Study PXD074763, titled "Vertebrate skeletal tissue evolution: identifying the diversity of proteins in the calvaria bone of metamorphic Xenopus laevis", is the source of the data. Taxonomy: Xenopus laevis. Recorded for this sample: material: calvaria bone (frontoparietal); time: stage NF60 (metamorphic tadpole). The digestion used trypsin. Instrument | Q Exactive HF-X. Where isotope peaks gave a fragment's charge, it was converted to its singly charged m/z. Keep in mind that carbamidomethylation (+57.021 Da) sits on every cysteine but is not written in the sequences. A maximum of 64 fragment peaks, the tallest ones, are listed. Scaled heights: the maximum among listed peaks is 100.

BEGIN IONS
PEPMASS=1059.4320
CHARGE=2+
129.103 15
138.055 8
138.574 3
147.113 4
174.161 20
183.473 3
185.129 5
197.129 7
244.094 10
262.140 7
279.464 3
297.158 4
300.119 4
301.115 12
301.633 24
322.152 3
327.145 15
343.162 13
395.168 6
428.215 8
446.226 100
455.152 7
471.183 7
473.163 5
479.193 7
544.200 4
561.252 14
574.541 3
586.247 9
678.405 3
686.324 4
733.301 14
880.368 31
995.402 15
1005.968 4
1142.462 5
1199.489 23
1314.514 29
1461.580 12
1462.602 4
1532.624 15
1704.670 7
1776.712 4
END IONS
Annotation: 129.10 = y_1-H2O; 147.11 = y_1; 244.09 = internal GDA; 262.14 = y_2; 300.12 = internal DPS; 301.12 = internal GGDA; 343.16 = b_4; 428.22 = y_4-H2O; 446.23 = y_4; 561.25 = y_5; 586.25 = b_7; 733.30 = y_7; 880.37 = y_8; 995.40 = y_9; 1142.46 = y_10; 1199.49 = y_11; 1314.51 = y_12; 1461.58 = y_13; 1532.62 = y_14; 1704.67 = y_16
Rank 1: IGGDAGDAFDGFDFGDDPSDK (firm)
PTMs: none
Formula: C91H124N22O37
Monoisotopic mass: 2116.8498 Da
Mass error: -0.2 ppm
Explained intensity: 69%
Observed mass: 2116.849 Da